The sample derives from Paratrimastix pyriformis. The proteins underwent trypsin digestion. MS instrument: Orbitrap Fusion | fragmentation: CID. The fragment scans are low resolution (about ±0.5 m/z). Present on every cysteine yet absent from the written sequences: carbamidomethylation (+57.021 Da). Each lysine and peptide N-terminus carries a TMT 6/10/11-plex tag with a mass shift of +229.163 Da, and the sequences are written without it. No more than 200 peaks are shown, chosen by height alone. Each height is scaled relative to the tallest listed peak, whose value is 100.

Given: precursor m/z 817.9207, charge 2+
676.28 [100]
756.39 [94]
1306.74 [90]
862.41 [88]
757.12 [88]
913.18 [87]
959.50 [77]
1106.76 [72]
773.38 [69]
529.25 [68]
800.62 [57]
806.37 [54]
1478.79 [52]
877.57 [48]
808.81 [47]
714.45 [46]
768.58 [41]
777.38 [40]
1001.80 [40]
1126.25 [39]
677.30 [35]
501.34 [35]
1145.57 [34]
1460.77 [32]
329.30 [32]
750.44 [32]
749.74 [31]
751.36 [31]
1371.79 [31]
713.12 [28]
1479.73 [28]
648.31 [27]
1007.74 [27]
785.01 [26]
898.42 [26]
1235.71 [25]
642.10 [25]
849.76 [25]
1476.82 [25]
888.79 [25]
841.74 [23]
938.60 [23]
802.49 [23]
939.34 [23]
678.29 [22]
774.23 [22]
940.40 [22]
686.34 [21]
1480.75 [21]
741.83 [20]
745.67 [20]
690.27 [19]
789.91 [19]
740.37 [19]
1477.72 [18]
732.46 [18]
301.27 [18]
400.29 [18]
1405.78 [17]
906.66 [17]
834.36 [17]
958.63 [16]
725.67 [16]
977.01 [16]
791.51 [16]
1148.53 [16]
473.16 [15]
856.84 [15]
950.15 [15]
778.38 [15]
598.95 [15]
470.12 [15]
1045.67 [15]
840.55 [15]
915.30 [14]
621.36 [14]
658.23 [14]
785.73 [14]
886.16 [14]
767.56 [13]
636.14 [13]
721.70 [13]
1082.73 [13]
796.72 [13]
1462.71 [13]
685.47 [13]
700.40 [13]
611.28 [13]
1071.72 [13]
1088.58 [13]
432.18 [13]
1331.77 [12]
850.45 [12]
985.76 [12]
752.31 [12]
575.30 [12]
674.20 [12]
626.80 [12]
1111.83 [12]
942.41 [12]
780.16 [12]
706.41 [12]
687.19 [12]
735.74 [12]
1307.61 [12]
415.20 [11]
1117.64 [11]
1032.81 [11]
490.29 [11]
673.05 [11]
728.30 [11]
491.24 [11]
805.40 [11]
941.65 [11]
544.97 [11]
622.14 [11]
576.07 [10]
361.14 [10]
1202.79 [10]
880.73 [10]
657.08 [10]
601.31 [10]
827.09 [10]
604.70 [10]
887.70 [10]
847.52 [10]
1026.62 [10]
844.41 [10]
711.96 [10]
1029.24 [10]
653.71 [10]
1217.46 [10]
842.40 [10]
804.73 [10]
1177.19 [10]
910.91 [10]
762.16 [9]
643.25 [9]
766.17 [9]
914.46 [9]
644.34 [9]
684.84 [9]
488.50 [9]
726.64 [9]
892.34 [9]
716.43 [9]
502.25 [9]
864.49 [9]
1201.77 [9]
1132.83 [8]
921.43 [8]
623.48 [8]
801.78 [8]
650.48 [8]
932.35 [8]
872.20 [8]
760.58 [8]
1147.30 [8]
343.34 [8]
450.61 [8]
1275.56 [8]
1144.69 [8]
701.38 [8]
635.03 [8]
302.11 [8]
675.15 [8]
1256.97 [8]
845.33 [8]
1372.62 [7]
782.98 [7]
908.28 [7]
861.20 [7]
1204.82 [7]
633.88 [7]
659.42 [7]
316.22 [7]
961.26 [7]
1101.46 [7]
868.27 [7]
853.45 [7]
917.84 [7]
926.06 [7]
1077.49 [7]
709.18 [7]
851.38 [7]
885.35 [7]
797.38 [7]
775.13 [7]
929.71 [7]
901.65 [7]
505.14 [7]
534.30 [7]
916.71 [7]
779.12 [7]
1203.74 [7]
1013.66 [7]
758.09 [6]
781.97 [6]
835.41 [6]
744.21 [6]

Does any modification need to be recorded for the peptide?
No reportable modification.

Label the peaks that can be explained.
y4 or b4 676.28, y9 1306.74, b5 862.41, y6 or b6 959.50, y7 1106.76, y5 773.38, b3 529.25, parent-H2O^2+ 808.81, a3 501.34, b7 1145.57, b9 1460.77, b1 329.30, a4 648.31, y8 1235.71, y5 isotope 774.23, a1 301.27, b2 400.29, b8 1331.77, y9 isotope 1307.61, y3 490.29, b5-H2O 844.41

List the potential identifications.
1. VAEFWPWWER (confident)

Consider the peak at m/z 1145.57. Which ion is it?
The peak at m/z 1145.57 is the ion b7, which here means the first 7 residues (VAEFWPW), charge 1+.

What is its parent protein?
O-ureido-D-serine cyclo-ligase (PAPYR_1461, A0ABQ8URQ4), residues 65 to 74.

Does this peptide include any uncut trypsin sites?
The peptide contains none.

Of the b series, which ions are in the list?
b1, b2, b3, b5, b7, b8 and b9.